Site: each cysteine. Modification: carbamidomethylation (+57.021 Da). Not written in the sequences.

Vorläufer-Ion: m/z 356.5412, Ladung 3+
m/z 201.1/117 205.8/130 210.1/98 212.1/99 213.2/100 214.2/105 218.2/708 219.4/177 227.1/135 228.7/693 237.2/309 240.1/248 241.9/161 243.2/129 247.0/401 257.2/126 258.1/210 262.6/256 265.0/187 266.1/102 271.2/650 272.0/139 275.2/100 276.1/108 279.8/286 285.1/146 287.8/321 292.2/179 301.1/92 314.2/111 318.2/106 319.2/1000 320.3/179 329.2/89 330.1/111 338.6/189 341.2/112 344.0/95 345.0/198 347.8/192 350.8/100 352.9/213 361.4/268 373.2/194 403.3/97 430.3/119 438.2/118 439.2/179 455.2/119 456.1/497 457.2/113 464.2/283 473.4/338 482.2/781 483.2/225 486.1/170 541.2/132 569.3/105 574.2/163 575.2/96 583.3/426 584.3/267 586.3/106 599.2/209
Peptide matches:
1) KKTDIYTAK (0.98)
Elemental formula: C48H82N12O15
Precursor mass error: -0.5 ppm
Backbone bonds with an ion: 5 of 8
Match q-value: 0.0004
Protein: Putative lipoprotein YvcA (yvcA, O06965)
Organism: Bacillus subtilis
Fragment matches: 218.2 y2, 319.2 y3, 482.2 y4, 241.9 y4(2+), 257.2 b2, 473.4 b4, 237.2 b4(2+), 586.3 b5, 483.2 y4 isotope

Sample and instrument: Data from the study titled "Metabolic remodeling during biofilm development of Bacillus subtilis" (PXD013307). Taxon: Bacillus subtilis subsp. subtilis NCIB 3610 = ATCC 6051 = DSM 10. The sample: strain: NCIB 3610; material: pellicle biofilm cells; time: 32 h. Proteolysis was carried out with trypsin. Fragmentation by HCD. The fragment scans are low resolution (about ±0.5 m/z).